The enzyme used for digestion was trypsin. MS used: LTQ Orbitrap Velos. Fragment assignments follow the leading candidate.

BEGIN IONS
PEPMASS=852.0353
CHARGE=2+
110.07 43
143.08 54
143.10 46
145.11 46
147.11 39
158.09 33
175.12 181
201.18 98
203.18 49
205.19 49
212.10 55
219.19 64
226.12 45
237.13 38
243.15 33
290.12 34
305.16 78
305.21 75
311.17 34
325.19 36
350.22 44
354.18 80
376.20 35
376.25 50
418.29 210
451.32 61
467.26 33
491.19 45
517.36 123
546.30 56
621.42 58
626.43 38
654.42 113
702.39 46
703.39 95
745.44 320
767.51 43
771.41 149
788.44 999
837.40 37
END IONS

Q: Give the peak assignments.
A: 451.32 [y_1 +K[+304.2054]], 621.42 [y_3 +GL], 418.29 [b_1 +[+304.2054]-I], 517.36 [b_2 +V], 654.42 [b_3 +H], 767.51 [b_4 +I], 626.43 [a_3], 110.07 [H immonium], 305.21 [tag ion]

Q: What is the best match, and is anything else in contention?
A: [+304.2054]-IVHIVTDGLK[+304.2054] (near certain, 99%)

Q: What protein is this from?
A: AP-2 complex subunit alpha (AP1alpha, B7FY75), residues 934 to 943.

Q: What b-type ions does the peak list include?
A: b1, b2, b3 and b4.